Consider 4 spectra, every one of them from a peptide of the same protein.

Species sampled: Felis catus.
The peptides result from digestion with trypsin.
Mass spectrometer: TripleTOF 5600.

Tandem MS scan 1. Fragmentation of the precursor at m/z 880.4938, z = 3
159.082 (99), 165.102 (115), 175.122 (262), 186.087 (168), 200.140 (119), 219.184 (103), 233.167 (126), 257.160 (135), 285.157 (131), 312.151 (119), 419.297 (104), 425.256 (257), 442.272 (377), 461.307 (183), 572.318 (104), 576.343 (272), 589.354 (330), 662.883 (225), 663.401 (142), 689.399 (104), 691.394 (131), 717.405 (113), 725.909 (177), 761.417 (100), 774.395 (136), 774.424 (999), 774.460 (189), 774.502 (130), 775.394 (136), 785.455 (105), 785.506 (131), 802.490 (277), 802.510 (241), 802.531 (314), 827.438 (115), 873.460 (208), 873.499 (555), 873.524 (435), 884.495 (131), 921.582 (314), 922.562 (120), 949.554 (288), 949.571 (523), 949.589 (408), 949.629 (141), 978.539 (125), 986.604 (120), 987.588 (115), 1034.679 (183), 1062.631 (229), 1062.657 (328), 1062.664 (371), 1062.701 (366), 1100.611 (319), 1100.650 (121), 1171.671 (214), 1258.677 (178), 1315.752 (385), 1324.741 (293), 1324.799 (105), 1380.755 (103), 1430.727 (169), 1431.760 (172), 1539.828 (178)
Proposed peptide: (itraq8)-RDILFLFDGSANLVGQFPAVR
Probability: 0.99
Assignments: y(1) 175.122, int(AN) 186.087, y(2)-NH3 257.160, int(VGQ) 285.157, y(4)-NH3 425.256, y(4) 442.272, b(1) 461.307, y(5)-NH3 572.318, b(2) 576.343, y(5) 589.354, b(8)++ 662.883, b(9)++ 691.394, y(6) 717.405, b(10)-H2O++ 725.909, b(11)-H2O++ 761.417, y(7) 774.424, b(4) 802.510, b(12)++ 827.438, y(8) 873.499, a(5) 921.582, b(5) 949.571, b(6) 1062.664, y(10) 1100.611, y(11) 1171.671, y(12) 1258.677, b(8) 1324.741, y(14) 1430.727, b(11) 1539.828

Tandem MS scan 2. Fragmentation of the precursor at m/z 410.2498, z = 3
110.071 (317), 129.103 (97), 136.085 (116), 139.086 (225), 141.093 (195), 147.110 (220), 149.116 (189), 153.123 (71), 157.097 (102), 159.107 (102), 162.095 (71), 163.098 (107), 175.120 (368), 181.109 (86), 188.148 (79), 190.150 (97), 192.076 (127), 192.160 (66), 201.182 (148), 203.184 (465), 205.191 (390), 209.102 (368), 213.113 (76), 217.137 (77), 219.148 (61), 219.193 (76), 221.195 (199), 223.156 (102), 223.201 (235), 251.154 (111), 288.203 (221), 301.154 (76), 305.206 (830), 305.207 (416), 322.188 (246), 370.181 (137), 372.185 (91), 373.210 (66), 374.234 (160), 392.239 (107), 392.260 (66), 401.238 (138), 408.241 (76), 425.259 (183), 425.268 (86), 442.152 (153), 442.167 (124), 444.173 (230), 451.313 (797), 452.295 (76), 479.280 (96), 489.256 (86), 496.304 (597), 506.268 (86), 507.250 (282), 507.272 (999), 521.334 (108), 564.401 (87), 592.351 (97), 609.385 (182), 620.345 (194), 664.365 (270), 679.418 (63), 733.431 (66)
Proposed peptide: (itraq8)-SDLLAHLR
Probability: 0.99
Assignments: H immonium 110.071, y(1) 175.120, y(2) 288.203, int(LAH) 322.188, b(1) 392.239, y(3)-NH3 408.241, y(3) 425.259, a(2) 479.280, b(2)-H2O 489.256, y(4) 496.304, b(2) 507.272, a(3) 592.351, y(5) 609.385, b(3) 620.345, b(4) 733.431

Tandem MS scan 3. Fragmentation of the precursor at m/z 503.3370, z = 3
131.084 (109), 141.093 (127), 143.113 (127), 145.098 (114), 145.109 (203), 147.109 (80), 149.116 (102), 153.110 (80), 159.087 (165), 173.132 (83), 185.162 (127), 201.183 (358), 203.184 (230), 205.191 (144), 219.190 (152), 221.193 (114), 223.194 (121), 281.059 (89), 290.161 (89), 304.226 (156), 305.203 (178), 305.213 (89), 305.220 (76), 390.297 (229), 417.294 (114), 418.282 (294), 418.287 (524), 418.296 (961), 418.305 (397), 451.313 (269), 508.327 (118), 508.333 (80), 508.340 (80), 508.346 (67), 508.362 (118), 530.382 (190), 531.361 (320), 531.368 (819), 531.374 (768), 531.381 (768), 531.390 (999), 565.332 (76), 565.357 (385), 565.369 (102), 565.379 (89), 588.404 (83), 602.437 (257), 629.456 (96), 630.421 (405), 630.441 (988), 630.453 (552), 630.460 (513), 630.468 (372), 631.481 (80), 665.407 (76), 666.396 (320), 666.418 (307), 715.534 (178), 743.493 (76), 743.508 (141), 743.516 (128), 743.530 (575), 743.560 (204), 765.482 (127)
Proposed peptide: (itraq8)-LLVLVTGGK(itraq8)
Probability: 0.99
Assignments: intact tag 305.213, a(1) 390.297, b(1) 418.296, y(1) 451.313, y(2) 508.340, b(2) 531.381, y(3) 565.357, b(3) 630.453, y(4) 666.418, a(4) 715.534, b(4) 743.530, y(5) 765.482

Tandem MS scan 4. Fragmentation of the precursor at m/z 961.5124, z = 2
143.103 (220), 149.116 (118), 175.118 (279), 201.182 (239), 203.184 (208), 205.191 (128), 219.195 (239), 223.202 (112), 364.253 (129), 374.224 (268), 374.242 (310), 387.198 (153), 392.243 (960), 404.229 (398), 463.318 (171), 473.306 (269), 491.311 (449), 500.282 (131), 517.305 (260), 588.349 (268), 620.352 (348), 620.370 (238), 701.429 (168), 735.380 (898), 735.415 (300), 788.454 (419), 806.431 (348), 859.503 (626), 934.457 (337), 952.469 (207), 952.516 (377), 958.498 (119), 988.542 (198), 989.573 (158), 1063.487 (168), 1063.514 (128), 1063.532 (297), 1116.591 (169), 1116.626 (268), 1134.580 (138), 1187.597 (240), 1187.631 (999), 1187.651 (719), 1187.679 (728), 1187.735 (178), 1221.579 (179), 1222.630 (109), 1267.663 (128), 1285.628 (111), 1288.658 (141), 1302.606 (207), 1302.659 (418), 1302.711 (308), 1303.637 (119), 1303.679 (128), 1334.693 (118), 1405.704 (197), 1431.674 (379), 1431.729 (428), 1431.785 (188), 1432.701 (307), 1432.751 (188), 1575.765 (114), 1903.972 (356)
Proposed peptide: (itraq8)-SVEDAQEASLALTQR
Probability: 0.99
Assignments: y(1) 175.118, a(1) 364.253, y(3)-NH3 387.198, b(1) 392.243, y(3) 404.229, a(2) 463.318, b(2)-H2O 473.306, b(2) 491.311, y(4)-NH3 500.282, y(4) 517.305, y(5) 588.349, b(3) 620.352, y(6) 701.429, b(4) 735.380, y(7) 788.454, b(5) 806.431, y(8) 859.503, precursor-H2O++ 952.516, y(9) 988.542, b(7) 1063.514, y(10) 1116.591, y(11) 1187.631, b(9) 1221.579, y(12)-NH3 1285.628, y(12) 1302.659, b(10) 1334.693, b(11) 1405.704, y(13) 1431.729

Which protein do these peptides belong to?
Collagen type VI alpha 3 chain (COL6A3, A0ABI7X184).